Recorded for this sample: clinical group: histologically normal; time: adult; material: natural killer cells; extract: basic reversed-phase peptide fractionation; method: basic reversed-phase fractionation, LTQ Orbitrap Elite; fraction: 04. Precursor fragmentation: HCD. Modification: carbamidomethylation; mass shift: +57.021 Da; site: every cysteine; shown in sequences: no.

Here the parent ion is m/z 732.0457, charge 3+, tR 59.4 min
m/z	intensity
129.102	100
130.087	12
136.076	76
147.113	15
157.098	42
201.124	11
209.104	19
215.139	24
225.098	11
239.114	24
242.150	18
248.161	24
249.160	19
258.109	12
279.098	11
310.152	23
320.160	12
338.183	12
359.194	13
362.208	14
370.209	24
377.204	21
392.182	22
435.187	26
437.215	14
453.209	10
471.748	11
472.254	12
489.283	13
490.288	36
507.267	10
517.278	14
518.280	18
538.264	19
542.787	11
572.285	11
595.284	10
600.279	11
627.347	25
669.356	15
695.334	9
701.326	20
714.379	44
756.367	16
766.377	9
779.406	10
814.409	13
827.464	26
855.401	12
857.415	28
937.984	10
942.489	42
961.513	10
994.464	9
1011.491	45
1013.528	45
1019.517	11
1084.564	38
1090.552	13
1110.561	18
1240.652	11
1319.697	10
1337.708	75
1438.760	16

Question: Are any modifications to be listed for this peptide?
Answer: Yes: carbamylation on the N-terminus.

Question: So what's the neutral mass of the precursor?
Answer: 2193.115 Da. Working: subtract the proton mass 1.00728 from the m/z, then multiply by 3.

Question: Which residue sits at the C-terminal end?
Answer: K, that is, lysine.

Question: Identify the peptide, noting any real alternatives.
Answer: [Carbamyl]-LYDIAHTPGVAADLSHIETK
Probability correct: 99%
Competing matches: -

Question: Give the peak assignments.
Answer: y1 147.113 | y2 248.161 | y3 377.204 | y4 490.288 | y5 627.347 | y6 714.379 | y7 827.464 | y8 942.489 | y8++ 471.748 | y9 1013.528 | y9++ 507.267 | y10 1084.564 | y10++ 542.787 | y12 1240.652 | y13 1337.708 | y13++ 669.356 | y14 1438.760 | y18++ 937.984 | y19++ 1019.517 | b1 157.098 | b2 320.160 | b3 435.187 | b6 756.367 | b7 857.415 | b9 1011.491 | b10 1110.561 | y1-NH3 130.087 | y3-H2O 359.194 | y13-H2O 1319.697 | y15-H2O++ 779.406 | a1 129.102 | int. LS 201.124 | int. AH 209.104 | int. SH 225.098 | int. HT 239.114 | int. VAA 242.150 | int. AAD 258.109 | int. YD 279.098 | int. AHT 310.152 | int. LSH 338.183 | int. YDI 392.182 | int. DIAH 437.215 | int. DLSH 453.209 | immonium Y 136.076 | y8++ iso1 472.254